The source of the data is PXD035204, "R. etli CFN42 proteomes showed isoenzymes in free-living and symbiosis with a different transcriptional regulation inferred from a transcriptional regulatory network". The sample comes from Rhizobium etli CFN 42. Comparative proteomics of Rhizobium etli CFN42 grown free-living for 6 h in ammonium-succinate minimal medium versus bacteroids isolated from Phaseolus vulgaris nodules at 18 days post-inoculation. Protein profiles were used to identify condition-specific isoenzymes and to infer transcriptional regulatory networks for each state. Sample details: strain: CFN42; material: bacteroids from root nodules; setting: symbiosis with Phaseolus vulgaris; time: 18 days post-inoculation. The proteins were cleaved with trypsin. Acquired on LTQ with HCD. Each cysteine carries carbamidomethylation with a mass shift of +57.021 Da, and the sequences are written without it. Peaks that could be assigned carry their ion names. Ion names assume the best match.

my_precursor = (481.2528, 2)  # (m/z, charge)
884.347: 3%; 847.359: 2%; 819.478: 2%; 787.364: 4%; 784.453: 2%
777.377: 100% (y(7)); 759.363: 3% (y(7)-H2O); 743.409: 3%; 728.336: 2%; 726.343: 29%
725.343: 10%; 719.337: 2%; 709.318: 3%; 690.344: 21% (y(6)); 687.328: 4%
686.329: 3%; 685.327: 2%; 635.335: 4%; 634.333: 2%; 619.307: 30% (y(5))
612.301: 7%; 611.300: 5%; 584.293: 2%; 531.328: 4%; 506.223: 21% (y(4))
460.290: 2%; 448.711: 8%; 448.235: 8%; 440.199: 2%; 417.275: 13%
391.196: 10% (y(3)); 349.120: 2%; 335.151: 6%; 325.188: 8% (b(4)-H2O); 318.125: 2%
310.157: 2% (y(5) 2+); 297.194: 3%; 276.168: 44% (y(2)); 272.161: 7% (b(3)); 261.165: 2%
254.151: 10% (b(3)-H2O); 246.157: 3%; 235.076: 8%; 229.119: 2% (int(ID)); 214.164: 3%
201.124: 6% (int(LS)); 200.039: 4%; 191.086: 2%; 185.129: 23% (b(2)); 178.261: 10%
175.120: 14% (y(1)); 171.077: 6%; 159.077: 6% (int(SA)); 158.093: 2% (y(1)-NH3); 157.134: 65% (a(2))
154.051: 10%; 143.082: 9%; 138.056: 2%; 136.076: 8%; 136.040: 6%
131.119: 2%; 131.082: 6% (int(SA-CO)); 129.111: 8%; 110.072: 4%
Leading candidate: ALSAIDDTR (almost certain)
Mods: none | Elemental formula: C39H68N12O16 | Calculated mass: 960.4876 Da | Intensity explained: 62% | Bonds covered: 7 of 8 | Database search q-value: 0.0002 | Protein: Isoleucine--tRNA ligase (ileS, Q2KBZ3) | Location: 474-482 | Taxon: Rhizobium etli